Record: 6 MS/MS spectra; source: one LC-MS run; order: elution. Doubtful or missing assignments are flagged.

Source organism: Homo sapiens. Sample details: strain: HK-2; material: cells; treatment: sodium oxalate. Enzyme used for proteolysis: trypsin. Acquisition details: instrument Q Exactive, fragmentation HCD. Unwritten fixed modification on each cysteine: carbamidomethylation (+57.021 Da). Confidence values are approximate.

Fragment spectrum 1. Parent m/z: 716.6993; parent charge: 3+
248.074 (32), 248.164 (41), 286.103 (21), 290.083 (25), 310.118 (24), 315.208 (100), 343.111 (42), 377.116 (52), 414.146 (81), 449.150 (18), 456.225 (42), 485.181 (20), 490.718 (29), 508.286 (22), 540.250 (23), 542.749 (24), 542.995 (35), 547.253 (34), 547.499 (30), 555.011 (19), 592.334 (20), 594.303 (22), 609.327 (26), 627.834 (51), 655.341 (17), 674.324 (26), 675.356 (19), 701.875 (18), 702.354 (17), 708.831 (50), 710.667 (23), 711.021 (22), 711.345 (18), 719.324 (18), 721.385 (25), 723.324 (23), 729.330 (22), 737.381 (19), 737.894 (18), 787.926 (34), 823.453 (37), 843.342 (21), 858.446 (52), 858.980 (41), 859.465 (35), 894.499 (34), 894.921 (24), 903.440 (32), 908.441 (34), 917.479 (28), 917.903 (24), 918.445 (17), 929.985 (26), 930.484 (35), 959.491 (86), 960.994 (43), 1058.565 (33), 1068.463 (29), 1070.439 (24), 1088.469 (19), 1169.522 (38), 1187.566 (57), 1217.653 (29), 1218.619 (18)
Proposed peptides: {"ECAAAATAGKPPRPDGPADPAK": "90%"}
Formula: C90H146N28O31S
Error: +15.4 ppm
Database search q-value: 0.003
Fragment assignments:
248.074 32 ?
248.164 41 ?
286.103 21 ?
290.083 25 b2
310.118 24 ?
315.208 100 y3
343.111 42 b3-H2O
377.116 52 ?
414.146 81 b4-H2O
449.150 18 ?
456.225 42 ?
485.181 20 b5-H2O
490.718 29 ?
508.286 22 ?
540.250 23 ?
542.749 24 ?
542.995 35 ?
547.253 34 ?
547.499 30 ?
555.011 19 ?
592.334 20 ?
594.303 22 ?
609.327 26 y12 2+
627.834 51 ?
655.341 17 y7
674.324 26 ?
675.356 19 ?
701.875 18 y14 2+
702.354 17 ?
708.831 50 ?
710.667 23 ?
711.021 22 precursor-NH3 3+
711.345 18 ?
719.324 18 ?
721.385 25 ?
723.324 23 ?
729.330 22 ?
737.381 19 y15 2+
737.894 18 ?
787.926 34 y16 2+
823.453 37 y17 2+
843.342 21 ?
858.446 52 ?
858.980 41 ?
859.465 35 ?
894.499 34 ?
894.921 24 ?
903.440 32 ?
908.441 34 b19-H2O 2+
917.479 28 ?
917.903 24 ?
918.445 17 ?
929.985 26 y20 2+
930.484 35 y20 2+ iso1
959.491 86 ?
960.994 43 ?
1058.565 33 ?
1068.463 29 ?
1070.439 24 ?
1088.469 19 ?
1169.522 38 ?
1187.566 57 ?
1217.653 29 y12
1218.619 18 ?

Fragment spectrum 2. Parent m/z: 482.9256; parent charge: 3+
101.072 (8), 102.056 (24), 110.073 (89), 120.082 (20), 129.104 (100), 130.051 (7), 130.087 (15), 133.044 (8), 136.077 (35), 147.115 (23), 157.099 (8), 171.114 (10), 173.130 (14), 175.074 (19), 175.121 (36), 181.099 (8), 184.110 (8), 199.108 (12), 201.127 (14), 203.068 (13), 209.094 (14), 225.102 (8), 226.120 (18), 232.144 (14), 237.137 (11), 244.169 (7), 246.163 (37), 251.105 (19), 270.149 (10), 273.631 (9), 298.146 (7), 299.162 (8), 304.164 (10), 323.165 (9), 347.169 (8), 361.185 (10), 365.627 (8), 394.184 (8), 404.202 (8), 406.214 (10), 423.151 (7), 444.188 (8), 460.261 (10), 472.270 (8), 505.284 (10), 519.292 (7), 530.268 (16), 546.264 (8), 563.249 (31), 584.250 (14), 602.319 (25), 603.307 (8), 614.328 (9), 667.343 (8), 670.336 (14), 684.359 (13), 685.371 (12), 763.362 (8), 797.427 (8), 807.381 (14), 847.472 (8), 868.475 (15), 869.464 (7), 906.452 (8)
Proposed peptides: {"DKPTVVHYLCSK": "85%"}
Formula: C64H103N17O19S
Error: +14.7 ppm
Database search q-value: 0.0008
Fragment assignments:
101.072 8 ?
102.056 24 ?
110.073 89 imm. H
120.082 20 ?
129.104 100 y1-H2O
130.051 7 ?
130.087 15 y1-NH3
133.044 8 imm. C(cam)
136.077 35 imm. Y
147.115 23 y1
157.099 8 ?
171.114 10 ?
173.130 14 ?
175.074 19 ?
175.121 36 ?
181.099 8 ?
184.110 8 ?
199.108 12 ?
201.127 14 ?
203.068 13 ?
209.094 14 ?
225.102 8 ?
226.120 18 b2-H2O
232.144 14 ?
237.137 11 ?
244.169 7 ?
246.163 37 ?
251.105 19 ?
270.149 10 ?
273.631 9 ?
298.146 7 ?
299.162 8 ?
304.164 10 ?
323.165 9 ?
347.169 8 ?
361.185 10 ?
365.627 8 ?
394.184 8 y3
404.202 8 y6 2+
406.214 10 ?
423.151 7 ?
444.188 8 ?
460.261 10 ?
472.270 8 ?
505.284 10 ?
519.292 7 ?
530.268 16 ?
546.264 8 ?
563.249 31 ?
584.250 14 ?
602.319 25 y10 2+
603.307 8 ?
614.328 9 ?
667.343 8 ?
670.336 14 y5
684.359 13 ?
685.371 12 ?
763.362 8 ?
797.427 8 ?
807.381 14 y6
847.472 8 ?
868.475 15 ?
869.464 7 ?
906.452 8 y7

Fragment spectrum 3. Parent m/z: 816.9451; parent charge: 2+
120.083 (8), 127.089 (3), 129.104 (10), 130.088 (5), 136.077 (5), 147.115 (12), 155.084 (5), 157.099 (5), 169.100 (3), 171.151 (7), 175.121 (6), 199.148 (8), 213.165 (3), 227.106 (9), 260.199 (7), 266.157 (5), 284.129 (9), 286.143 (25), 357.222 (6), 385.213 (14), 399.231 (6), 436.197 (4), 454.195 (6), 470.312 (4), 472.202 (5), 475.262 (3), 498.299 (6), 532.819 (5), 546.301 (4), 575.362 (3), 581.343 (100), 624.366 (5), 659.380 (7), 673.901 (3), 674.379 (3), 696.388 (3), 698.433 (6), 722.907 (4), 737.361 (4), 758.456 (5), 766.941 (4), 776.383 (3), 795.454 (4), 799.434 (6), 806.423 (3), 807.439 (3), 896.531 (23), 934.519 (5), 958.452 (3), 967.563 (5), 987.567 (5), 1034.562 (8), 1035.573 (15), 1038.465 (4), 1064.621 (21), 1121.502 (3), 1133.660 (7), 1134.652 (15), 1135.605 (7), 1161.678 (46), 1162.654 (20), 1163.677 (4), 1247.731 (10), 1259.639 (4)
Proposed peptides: {"STGPEPPAPTPLLAER": "90%"}
Formula: C72H117N19O24
Error: +14.5 ppm
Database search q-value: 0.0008
Fragment assignments:
120.083 8 ?
127.089 3 internal GP-CO
129.104 10 ?
130.088 5 ?
136.077 5 ?
147.115 12 ?
155.084 5 internal GP
157.099 5 ?
169.100 3 internal PA
171.151 7 ?
175.121 6 y1
199.148 8 ?
213.165 3 ?
227.106 9 internal PE
260.199 7 ?
266.157 5 ?
284.129 9 internal GPE
286.143 25 ?
357.222 6 ?
385.213 14 ?
399.231 6 ?
436.197 4 ?
454.195 6 b5-H2O
470.312 4 ?
472.202 5 b5
475.262 3 ?
498.299 6 ?
532.819 5 y10 2+
546.301 4 ?
575.362 3 ?
581.343 100 y11 2+
624.366 5 ?
659.380 7 ?
673.901 3 ?
674.379 3 ?
696.388 3 ?
698.433 6 y6
722.907 4 y14 2+
737.361 4 b8
758.456 5 ?
766.941 4 ?
776.383 3 ?
795.454 4 ?
799.434 6 ?
806.423 3 ?
807.439 3 ?
896.531 23 y8
934.519 5 ?
958.452 3 ?
967.563 5 y9
987.567 5 ?
1034.562 8 ?
1035.573 15 ?
1038.465 4 ?
1064.621 21 y10
1121.502 3 ?
1133.660 7 ?
1134.652 15 ?
1135.605 7 ?
1161.678 46 y11
1162.654 20 ?
1163.677 4 ?
1247.731 10 ?
1259.639 4 ?

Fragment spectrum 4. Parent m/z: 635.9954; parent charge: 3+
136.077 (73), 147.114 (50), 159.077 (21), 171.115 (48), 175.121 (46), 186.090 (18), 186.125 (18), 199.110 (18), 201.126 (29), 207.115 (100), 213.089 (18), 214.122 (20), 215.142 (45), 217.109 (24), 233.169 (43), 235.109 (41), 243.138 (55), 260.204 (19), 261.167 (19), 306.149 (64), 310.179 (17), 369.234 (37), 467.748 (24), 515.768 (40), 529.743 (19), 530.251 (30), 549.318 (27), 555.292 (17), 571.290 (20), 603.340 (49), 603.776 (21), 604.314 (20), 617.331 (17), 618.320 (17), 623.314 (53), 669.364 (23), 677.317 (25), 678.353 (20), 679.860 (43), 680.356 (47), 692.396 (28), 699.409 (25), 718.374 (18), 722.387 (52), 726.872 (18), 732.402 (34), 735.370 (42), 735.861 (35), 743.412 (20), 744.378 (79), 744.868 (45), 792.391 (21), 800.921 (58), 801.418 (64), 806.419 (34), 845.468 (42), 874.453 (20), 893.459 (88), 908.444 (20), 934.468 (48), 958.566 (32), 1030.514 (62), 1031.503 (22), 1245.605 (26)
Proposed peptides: {"TGFLEISQHSQEFINR": "99%"}
Formula: C84H128N24O27
Error: +13.8 ppm
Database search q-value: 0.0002
Fragment assignments:
136.077 73 ?
147.114 50 ?
159.077 21 b2
171.115 48 ?
175.121 46 y1
186.090 18 ?
186.125 18 ?
199.110 18 ?
201.126 29 ?
207.115 100 ?
213.089 18 ?
214.122 20 ?
215.142 45 ?
217.109 24 ?
233.169 43 ?
235.109 41 ?
243.138 55 ?
260.204 19 ?
261.167 19 ?
306.149 64 b3
310.179 17 ?
369.234 37 ?
467.748 24 ?
515.768 40 y8 2+
529.743 19 ?
530.251 30 b5-H2O
549.318 27 y4
555.292 17 ?
571.290 20 y9-NH3 2+
603.340 49 ?
603.776 21 ?
604.314 20 ?
617.331 17 ?
618.320 17 ?
623.314 53 y10 2+
669.364 23 ?
677.317 25 ?
678.353 20 y5
679.860 43 y11 2+
680.356 47 y11 2+ iso1
692.396 28 ?
699.409 25 ?
718.374 18 ?
722.387 52 ?
726.872 18 ?
732.402 34 ?
735.370 42 y12-H2O 2+
735.861 35 y12-NH3 2+
743.412 20 ?
744.378 79 y12 2+
744.868 45 ?
792.391 21 y13-NH3 2+
800.921 58 y13 2+
801.418 64 y13 2+ iso1
806.419 34 y6
845.468 42 ?
874.453 20 y14 2+
893.459 88 y7
908.444 20 ?
934.468 48 ?
958.566 32 ?
1030.514 62 y8
1031.503 22 ?
1245.605 26 y10

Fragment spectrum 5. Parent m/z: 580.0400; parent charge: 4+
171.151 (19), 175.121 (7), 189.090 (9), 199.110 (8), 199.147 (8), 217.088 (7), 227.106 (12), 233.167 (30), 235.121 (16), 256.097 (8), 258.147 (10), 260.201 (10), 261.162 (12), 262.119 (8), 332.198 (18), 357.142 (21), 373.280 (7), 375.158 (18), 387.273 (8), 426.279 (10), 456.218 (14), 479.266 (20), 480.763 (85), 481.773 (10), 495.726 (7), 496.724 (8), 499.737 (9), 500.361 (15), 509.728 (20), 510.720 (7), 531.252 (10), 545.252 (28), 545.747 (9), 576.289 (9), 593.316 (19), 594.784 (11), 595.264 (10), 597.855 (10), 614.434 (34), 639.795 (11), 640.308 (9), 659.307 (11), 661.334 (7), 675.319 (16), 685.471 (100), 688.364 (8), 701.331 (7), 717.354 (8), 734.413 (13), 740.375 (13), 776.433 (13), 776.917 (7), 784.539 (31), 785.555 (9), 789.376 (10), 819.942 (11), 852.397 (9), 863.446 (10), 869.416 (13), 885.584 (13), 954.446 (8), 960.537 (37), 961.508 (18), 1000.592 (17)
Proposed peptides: {"LFPHVLCHNCAVEFNFGQK": "90%"}
Formula: C105H153N29O27S2
Error: +16.2 ppm
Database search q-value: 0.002
Fragment assignments:
171.151 19 ?
175.121 7 ?
189.090 9 ?
199.110 8 ?
199.147 8 ?
217.088 7 ?
227.106 12 ?
233.167 30 a2
235.121 16 ?
256.097 8 ?
258.147 10 y2-NH3
260.201 10 ?
261.162 12 b2
262.119 8 ?
332.198 18 y3
357.142 21 ?
373.280 7 ?
375.158 18 ?
387.273 8 ?
426.279 10 ?
456.218 14 ?
479.266 20 y4
480.763 85 ?
481.773 10 ?
495.726 7 ?
496.724 8 ?
499.737 9 ?
500.361 15 ?
509.728 20 ?
510.720 7 ?
531.252 10 ?
545.252 28 ?
545.747 9 ?
576.289 9 y5-NH3
593.316 19 y5
594.784 11 ?
595.264 10 ?
597.855 10 ?
614.434 34 ?
639.795 11 b10 2+
640.308 9 ?
659.307 11 ?
661.334 7 ?
675.319 16 b11 2+
685.471 100 ?
688.364 8 ?
701.331 7 ?
717.354 8 ?
734.413 13 ?
740.375 13 y6
776.433 13 ?
776.917 7 ?
784.539 31 ?
785.555 9 ?
789.376 10 b13 2+
819.942 11 ?
852.397 9 y7-NH3
863.446 10 ?
869.416 13 y7
885.584 13 ?
954.446 8 ?
960.537 37 ?
961.508 18 ?
1000.592 17 ?

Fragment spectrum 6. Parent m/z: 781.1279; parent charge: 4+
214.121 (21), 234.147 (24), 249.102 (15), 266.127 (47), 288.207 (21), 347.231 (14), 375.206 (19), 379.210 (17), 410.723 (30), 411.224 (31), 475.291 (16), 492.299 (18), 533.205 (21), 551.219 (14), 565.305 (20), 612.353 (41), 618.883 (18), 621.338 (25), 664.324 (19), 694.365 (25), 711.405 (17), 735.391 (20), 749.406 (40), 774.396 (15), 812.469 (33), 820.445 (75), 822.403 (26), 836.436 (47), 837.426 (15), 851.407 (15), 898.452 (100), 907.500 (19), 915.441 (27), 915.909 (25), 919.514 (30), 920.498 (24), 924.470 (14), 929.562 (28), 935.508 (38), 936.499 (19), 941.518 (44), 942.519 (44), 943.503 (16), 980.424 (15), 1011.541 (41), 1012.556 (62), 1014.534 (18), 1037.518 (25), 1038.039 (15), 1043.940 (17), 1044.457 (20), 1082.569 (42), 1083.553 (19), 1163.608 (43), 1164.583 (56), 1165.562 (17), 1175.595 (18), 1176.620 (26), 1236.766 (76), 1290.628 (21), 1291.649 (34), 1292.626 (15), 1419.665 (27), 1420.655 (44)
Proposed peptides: {"HVCLGFVHN[+0.9840]FSEDTGEEQVVTADFINR": "50%"}
Fragment assignments:
214.121 21 ?
234.147 24 ?
249.102 15 ?
266.127 47 ?
288.207 21 ?
347.231 14 ?
375.206 19 ?
379.210 17 ?
410.723 30 ?
411.224 31 ?
475.291 16 ?
492.299 18 ?
533.205 21 ?
551.219 14 ?
565.305 20 ?
612.353 41 ?
618.883 18 ?
621.338 25 ?
664.324 19 ?
694.365 25 ?
711.405 17 ?
735.391 20 y6
749.406 40 ?
774.396 15 ?
812.469 33 ?
820.445 75 ?
822.403 26 ?
836.436 47 y7
837.426 15 ?
851.407 15 ?
898.452 100 ?
907.500 19 ?
915.441 27 ?
915.909 25 b16 2+
919.514 30 ?
920.498 24 ?
924.470 14 ?
929.562 28 ?
935.508 38 y8
936.499 19 ?
941.518 44 ?
942.519 44 ?
943.503 16 ?
980.424 15 b17 2+
1011.541 41 ?
1012.556 62 ?
1014.534 18 ?
1037.518 25 ?
1038.039 15 ?
1043.940 17 ?
1044.457 20 b18 2+
1082.569 42 ?
1083.553 19 ?
1163.608 43 ?
1164.583 56 ?
1165.562 17 ?
1175.595 18 ?
1176.620 26 ?
1236.766 76 ?
1290.628 21 ?
1291.649 34 ?
1292.626 15 ?
1419.665 27 ?
1420.655 44 ?